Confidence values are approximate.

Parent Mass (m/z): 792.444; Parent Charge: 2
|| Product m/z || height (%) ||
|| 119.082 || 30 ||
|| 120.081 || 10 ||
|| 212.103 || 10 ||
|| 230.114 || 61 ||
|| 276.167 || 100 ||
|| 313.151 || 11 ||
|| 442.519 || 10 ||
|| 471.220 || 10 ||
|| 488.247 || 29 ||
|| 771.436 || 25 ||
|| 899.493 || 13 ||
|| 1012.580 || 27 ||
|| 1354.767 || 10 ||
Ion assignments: y2 +TR at 276.167 | y4 +PD at 488.247 | y7 +GLI at 771.436 | y8 +Q at 899.493 | y9 +L at 1012.580 | y12 +TQI at 1354.767 | b2 +TQ at 230.114 | y4-17 at 471.220 | b2-18 at 212.103 | b3-18 at 313.151
Possible sequences:
- TQTQILQGLIPDTR, probable, 90%
Modified residues: none
Chemical formula: C68H118N20O23
Share of listed intensity explained: 85%
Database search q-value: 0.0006
Precursor neutral mass: 1582.873 Da
Residues the ladder does not order: T1-Q2, T3-I5, G8-I10, P11-D12, T13-R14

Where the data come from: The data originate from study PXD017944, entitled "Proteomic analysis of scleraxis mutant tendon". Sample species: Mus musculus. Sample details: material: plantaris tendon; genotype: scleraxis mutant; treatment: mechanical overload; time: 14 days overload; extract: 4 M guanidine-HCl soluble fraction. The digestion used trypsin. Tandem mass spectra were obtained on Q Exactive.